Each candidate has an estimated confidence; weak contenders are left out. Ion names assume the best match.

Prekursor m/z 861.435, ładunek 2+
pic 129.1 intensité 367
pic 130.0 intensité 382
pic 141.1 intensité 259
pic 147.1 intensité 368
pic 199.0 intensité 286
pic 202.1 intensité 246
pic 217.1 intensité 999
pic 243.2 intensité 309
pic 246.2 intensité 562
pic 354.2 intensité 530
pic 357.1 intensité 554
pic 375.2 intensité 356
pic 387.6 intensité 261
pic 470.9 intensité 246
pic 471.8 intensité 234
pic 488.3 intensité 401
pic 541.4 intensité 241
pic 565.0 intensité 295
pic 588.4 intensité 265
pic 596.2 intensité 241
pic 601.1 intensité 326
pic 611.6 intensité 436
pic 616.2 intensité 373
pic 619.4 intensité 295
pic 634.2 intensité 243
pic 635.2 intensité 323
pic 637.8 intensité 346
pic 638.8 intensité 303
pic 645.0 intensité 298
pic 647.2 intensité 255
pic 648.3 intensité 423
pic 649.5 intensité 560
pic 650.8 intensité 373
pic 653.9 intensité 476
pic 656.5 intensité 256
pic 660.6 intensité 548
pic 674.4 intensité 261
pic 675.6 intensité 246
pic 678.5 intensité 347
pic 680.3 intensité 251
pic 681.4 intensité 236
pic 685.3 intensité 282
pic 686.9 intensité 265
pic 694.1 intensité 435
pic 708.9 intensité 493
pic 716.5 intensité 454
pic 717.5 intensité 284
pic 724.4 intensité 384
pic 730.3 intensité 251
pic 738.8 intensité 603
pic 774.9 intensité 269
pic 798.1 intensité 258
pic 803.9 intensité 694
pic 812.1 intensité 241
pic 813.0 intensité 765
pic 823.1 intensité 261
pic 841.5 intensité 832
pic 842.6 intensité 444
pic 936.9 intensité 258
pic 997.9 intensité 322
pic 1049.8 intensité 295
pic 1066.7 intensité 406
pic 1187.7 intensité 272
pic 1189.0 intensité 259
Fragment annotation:
y1-H2O 129.1
y1 147.1
b2-H2O 199.0
b2 217.1
y2 246.2
y3 375.2
y4 488.3
b12++ 674.4
y7 841.5
y7 13C 842.6
y9 1066.7
Putative IDs:
1) SEANSS[+79.9663]PKPQKLEVK, probability 80%
2) SEANS[+79.9663]SPKPQKLEVK, probability 15%
Positional isomers that this scan does not fully resolve.
Taxon: Saccharomyces cerevisiae | Neutral mass: 1720.855 Da

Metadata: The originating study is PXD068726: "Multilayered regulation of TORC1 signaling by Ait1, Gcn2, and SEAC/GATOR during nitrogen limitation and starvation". The analysed material came from Saccharomyces cerevisiae. Enzyme used for proteolysis: trypsin. Acquisition instrument: Orbitrap Fusion Lumos. Low-resolution MS/MS; allow 0.5 m/z on fragment masses.